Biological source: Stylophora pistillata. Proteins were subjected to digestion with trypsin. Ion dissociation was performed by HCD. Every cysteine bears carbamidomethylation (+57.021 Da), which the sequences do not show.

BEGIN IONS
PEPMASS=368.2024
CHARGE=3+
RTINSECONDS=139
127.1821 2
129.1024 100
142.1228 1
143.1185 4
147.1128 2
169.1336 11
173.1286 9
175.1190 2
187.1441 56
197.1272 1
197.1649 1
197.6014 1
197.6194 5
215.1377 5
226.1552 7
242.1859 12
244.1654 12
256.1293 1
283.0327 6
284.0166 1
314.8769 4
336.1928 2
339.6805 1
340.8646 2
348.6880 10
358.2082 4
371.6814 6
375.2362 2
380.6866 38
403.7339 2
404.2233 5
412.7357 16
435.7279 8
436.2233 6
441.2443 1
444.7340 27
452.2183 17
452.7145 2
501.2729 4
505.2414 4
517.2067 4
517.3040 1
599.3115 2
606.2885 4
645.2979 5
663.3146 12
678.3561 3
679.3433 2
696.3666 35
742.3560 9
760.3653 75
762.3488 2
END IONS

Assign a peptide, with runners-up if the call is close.
TLKPGTM(ox)NPK, 99%

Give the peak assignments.
y1-18 = 129.1024 | y7 = 760.3653 | a2 = 187.1441 | y7^2+ = 380.6866 | y7-64 = 696.3666 | y8^2+ = 444.7340 | y8-64^2+ = 412.7357 | y6 = 663.3146 | int(LK) = 242.1859 | y2 = 244.1654 | y7-64^2+ = 348.6880 | y7-18 = 742.3560 | y8-18^2+ = 435.7279 | y2-18 = 226.1552 | y7-18^2+ = 371.6814 | y8-17^2+ = 436.2233 | b2 = 215.1377 | y6-18 = 645.2979 | y5 = 606.2885 | y9^2+ = 501.2729 | y4 = 505.2414 | int(PGTM(ox)N) = 517.2067 | y3 = 358.2082 | y6-64 = 599.3115 | y1 = 147.1128 | y4-64 = 441.2443 | int(PGT) = 256.1293 | b2-18 = 197.1272